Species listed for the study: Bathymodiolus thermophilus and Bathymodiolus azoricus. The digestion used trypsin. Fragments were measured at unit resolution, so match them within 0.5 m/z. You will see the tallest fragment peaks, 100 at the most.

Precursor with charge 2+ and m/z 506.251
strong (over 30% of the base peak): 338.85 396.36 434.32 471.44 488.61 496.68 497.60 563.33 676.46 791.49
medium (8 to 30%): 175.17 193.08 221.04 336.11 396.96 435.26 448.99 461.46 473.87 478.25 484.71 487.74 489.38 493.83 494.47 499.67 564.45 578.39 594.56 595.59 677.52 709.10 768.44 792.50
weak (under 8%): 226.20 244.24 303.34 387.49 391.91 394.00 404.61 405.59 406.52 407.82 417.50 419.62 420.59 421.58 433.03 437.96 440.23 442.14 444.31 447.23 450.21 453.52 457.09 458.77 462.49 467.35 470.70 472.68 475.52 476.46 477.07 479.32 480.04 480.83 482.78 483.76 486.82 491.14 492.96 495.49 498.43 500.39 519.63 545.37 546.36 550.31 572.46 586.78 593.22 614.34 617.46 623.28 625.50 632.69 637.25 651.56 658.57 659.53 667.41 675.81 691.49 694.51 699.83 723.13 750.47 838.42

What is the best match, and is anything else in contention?
GYDLEMKR, 0.99

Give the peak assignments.
563.33 y4, 396.36 y6++, 791.49 y6, 676.46 y5, 434.32 y3, 338.85 y5++, 193.08 a2, 336.11 b3, 677.52 y5 13C, 792.50 y6 13C, 221.04 b2, 435.26 y3 13C, 175.17 y1, 578.39 b5, 564.45 y4 13C, 303.34 y2, 545.37 y4-H2O